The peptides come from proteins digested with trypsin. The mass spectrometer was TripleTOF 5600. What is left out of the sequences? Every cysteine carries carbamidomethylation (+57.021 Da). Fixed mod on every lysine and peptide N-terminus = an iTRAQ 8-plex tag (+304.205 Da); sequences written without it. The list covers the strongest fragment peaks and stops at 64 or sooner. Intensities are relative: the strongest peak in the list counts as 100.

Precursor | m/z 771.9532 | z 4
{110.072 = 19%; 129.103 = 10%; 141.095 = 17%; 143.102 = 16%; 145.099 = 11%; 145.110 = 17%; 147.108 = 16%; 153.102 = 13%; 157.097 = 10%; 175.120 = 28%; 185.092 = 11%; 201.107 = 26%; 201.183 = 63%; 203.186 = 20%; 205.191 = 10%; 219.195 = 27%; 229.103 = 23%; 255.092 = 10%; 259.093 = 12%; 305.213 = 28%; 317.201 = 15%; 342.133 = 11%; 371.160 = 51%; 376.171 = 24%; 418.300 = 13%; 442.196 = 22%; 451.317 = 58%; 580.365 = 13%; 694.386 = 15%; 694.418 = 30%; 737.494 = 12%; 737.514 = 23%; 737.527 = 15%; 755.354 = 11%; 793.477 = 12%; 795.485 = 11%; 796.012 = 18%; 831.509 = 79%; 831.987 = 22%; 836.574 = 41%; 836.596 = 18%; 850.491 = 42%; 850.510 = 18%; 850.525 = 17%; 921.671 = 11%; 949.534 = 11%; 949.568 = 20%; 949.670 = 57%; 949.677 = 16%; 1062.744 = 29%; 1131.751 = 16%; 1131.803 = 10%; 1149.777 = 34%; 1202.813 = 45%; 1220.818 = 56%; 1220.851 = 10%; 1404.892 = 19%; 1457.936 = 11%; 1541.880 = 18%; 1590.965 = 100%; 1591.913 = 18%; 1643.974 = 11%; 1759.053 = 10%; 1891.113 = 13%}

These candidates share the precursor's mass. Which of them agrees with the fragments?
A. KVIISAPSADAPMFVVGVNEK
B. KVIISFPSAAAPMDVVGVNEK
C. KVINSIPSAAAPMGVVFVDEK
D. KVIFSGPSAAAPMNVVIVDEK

Selected: A, KVIISAPSADAPMFVVGVNEK. Series b and y, matched ions: 15 for A, 10 for B, 6 for C and 5 for D.

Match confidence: confident, 99%
Fragment matches: b10 at 1590.965, b11^2 at 831.509, y1 at 451.317, b3 at 949.670, b6 at 1220.818, b6-H2O at 1202.813, y5 at 850.491, b2 at 836.574, b5 at 1149.777, b4 at 1062.744, tag ion at 305.213, int(PMF) at 376.171, b1 at 737.514, int(PSADA) at 442.196, y6 at 949.568, b8 at 1404.892, b5-H2O at 1131.751, y2 at 580.365, y4 at 793.477, a3 at 921.671, int(PS) at 185.092, b9-H2O at 1457.936, b11-H2O at 1643.974, b12 at 1759.053, int(VG-CO) at 129.103, int(VG) at 157.097